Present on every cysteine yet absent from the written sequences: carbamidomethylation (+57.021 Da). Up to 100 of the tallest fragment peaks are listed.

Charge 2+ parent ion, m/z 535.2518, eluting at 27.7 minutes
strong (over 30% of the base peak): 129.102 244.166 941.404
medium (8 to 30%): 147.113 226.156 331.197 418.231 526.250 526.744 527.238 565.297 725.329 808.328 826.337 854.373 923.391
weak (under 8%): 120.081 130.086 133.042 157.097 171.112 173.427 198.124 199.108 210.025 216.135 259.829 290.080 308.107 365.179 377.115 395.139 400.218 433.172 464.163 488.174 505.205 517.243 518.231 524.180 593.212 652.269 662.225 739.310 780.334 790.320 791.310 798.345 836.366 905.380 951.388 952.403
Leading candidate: KSECFSSPK
Estimated probability: 99%
Close rivals: none
Modifications: only the fixed ones
Chemical formula: C45H72N12O16S
Calculated mass: 1068.4910 Da
Precursor mass error: -1.8 ppm
Matched intensity: 88%
Cleavages seen: 8 of 8
Protein match: ORC ubiquitin ligase 1 (OBI1, Q5W0B1)
Taxon: Homo sapiens
Peak identities:
y8+ 941.404
y1-H2O+ 129.102
y2+ 244.166
y7+ 854.373
y6+ 725.329
prec-NH3++ 526.744
b7+ 826.337
y3+ 331.197
y5+ 565.297
b8+ 923.391
y2-H2O+ 226.156
y1+ 147.113
y4+ 418.231
b7-H2O+ 808.328
prec-H2O++ 526.250
b8-H2O+ 905.380
int. SEC 377.115
int. SECF 524.180
int. CF 308.107
b2+ 216.135
b5+ 652.269
a7+ 798.345
imm C(cam) 133.042
b2-H2O+ 198.124
b4+ 505.205
int. EC 290.080
b2-NH3+ 199.108
b6+ 739.310
y1-NH3+ 130.086
int. CFS 395.139
y7-H2O+ 836.366
y4-H2O+ 400.218
imm F 120.081

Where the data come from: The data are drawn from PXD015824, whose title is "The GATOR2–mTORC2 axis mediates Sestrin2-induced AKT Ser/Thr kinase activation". Sample species: Homo sapiens. Recorded for this sample: strain: HepG2; material: cell lysate; extract: anti-Flag pull-down; time: 24 h after adenovirus. Protein digestion was performed with trypsin. Peptides were fragmented with HCD and the spectra were recorded on Orbitrap Fusion.